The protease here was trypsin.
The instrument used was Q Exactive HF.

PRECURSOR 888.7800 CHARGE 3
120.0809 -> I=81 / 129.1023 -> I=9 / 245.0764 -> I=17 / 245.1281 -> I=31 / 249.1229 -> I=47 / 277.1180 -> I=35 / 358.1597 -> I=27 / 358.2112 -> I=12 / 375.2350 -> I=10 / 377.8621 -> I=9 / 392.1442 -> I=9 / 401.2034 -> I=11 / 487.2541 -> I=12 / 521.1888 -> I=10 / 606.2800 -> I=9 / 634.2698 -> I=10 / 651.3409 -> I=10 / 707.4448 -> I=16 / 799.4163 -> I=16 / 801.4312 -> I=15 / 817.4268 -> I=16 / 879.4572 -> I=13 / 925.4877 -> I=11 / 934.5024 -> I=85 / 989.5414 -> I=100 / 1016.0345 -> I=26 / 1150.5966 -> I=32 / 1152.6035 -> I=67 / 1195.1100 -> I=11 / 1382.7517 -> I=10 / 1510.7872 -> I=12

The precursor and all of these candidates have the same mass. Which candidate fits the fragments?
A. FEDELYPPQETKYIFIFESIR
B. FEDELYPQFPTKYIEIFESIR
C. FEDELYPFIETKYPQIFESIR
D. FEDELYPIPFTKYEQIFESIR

Option C. b and y ions with a match: 8 for A, 8 for B, 11 for C and 8 for D.

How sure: secure
Peak assignments: y3 (375.2350), y5 (651.3409), y8 (989.5414), y9 (1152.6035), y12 (1510.7872), y15++ (934.5024), y16++ (1016.0345), b2 (277.1180), b3 (392.1442), b4 (521.1888), b5 (634.2698), y3-NH3 (358.2112), y4-NH3 (487.2541), y15-H2O++ (925.4877), a2 (249.1229), a5 (606.2800), int(ED) (245.0764), int(PF) (245.1281), int(DEL) (358.1597), Imm-F (120.0809)